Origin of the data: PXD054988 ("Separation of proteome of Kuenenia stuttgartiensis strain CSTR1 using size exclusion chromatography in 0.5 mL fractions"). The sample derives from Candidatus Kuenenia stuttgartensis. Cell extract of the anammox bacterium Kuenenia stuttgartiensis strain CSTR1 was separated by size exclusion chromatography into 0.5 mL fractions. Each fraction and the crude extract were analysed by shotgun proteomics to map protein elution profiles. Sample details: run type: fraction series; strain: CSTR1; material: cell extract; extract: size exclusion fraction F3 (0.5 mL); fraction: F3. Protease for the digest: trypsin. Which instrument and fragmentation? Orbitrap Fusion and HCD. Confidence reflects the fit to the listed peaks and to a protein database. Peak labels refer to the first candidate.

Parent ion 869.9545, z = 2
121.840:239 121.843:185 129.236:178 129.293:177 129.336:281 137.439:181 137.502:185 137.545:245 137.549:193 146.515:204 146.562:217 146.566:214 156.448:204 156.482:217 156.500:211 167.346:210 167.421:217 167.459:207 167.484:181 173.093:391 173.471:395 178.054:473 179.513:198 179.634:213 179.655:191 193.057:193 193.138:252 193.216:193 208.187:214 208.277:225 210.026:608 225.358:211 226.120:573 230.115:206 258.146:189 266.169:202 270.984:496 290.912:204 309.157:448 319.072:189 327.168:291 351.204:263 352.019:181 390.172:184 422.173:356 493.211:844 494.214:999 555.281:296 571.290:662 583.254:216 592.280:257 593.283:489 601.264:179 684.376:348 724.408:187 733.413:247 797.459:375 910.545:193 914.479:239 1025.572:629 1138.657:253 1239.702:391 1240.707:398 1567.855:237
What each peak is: {"351.204": "y3+", "571.290": "y5+", "583.254": "b5-H2O+", "601.264": "b5+", "684.376": "y6+", "797.459": "y7+", "910.545": "y8+", "1025.572": "y9+", "1138.657": "y10+", "1239.702": "y11+", "1240.707": "y11+ isotope"}
Possible peptides:
1. [Gln->pyro-Glu]-QYPQTLDILIGYGFK (confident, 99%)
Explained intensity: 21%; Bonds covered: 8 of 14; Taxon: Kuenenia stuttgartiensis; Order taken from the database: Q1-Q4, G11-Y12, G13-K15